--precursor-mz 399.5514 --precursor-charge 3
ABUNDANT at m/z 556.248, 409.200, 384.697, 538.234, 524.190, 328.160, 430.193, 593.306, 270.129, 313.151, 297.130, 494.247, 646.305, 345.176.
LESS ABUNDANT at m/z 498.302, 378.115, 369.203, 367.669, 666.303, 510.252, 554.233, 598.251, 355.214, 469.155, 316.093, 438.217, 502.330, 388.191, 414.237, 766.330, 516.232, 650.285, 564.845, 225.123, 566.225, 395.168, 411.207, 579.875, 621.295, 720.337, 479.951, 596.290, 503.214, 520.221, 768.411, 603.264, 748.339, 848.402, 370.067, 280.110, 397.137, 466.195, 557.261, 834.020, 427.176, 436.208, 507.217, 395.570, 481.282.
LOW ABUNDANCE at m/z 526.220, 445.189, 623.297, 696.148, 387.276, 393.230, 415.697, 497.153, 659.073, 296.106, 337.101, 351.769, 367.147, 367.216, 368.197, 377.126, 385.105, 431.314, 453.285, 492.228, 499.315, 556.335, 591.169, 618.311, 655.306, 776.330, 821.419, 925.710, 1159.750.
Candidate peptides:
#1 LYVMNISTQK 0.85
Molecular formula: C53H89N13O16S
Precursor error: +4.4 ppm
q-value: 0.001
Source protein: Piccolo presynaptic cytomatrix protein (PCLO, A0AC11DHQ5)
Protein positions: 5097-5106
Protein's organism: Ovis aries
Precursor neutral mass: 1195.632 Da
Order not shown by the fragments: L1-V3, M4-N5, I6-S7, T8-K10
Explained peaks:
m/z 411.21: y7++
m/z 621.30: b5+
m/z 821.42: b7+

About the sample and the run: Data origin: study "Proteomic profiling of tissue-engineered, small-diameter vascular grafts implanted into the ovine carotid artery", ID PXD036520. The sample material stems from Ovis aries. Proteomic profiling of biodegradable small-diameter tissue-engineered vascular grafts explanted from the sheep carotid artery after long-term implantation, to find molecular signatures of graft remodelling or failure. Grafts are compared with intact contralateral carotid arteries from the same animals. Digest: trypsin. The experiment used timsTOF Pro as its mass spectrometer.